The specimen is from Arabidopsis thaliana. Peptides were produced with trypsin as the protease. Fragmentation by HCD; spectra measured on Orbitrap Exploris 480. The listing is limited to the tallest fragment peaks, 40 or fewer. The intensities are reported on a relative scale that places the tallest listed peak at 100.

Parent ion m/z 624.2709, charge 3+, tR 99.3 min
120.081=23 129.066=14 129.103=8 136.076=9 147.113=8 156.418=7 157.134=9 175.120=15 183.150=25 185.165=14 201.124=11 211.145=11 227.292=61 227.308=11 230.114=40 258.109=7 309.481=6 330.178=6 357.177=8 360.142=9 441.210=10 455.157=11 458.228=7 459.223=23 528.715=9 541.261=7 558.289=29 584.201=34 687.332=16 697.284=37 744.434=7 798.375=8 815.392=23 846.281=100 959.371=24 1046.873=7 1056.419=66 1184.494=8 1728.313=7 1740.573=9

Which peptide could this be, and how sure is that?
TQTQVEQPLC[Methylthio]LEC[Methylthio]MR
Match probability: 0.99

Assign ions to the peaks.
mz,ion
846.28,y6
1056.42,y8
230.11,b2
697.28,y5
584.20,y4
558.29,b5
183.15,internal PL-CO
959.37,y7
815.39,b7
459.22,b4
687.33,b6
175.12,y1
455.16,y3
211.15,internal PL
441.21,b4-H2O
528.72,y8^2+
360.14,internal PLC[Methylthio]
798.38,b7-NH3
357.18,internal QVE
541.26,b5-NH3
258.11,internal EQ
458.23,internal TQVE

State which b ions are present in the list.
b2, b4, b5, b6 and b7.

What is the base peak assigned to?
For m/z 846.281, the assignment is y6: the last 6 residues (CLECMR), charge 1+.

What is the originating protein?
Beclin-1-like protein (ATG6, Q9M367), residues 163 to 177 (shared; other genes: 1).